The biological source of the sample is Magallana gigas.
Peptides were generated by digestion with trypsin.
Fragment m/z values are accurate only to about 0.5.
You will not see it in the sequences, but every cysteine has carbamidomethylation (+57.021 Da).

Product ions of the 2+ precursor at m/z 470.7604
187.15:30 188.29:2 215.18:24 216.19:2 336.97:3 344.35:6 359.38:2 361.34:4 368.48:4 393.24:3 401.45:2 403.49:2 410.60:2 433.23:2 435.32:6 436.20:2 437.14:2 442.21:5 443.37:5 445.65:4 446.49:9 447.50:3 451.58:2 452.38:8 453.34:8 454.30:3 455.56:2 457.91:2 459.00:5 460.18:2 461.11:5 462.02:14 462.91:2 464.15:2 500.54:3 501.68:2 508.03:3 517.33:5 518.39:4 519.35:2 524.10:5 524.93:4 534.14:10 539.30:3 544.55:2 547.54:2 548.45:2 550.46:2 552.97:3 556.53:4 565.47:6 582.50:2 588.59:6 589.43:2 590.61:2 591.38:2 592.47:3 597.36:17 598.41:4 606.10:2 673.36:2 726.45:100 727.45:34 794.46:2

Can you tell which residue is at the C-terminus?
Lysine (K)

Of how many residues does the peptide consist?
8 residues in total.

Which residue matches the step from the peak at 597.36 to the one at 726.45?
Observed difference: 129.09. Matching residue: glutamate (E). Residue mass: 129.04.

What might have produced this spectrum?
{"TLEGFFVK": "high"}

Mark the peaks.
| m/z | ion |
|---|---|
| 187.15 | a2 |
| 215.18 | b2 |
| 344.35 | b3 |
| 393.24 | y3 |
| 462.02 | precursor-18^2+ |
| 597.36 | y5 |
| 598.41 | y5 isotope |
| 726.45 | y6 |
| 727.45 | y6 isotope |
| 794.46 | b7 |

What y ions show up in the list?
y3, y5 and y6.

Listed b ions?
b2, b3 and b7.

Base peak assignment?
That peak, m/z 726.45, is y6: the last 6 residues (EGFFVK), charge 1+.

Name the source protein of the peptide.
Ankyrin-1 (CGI_10012020, K1PQ35), residues 295 to 302; number of other genes with the same peptide: 8.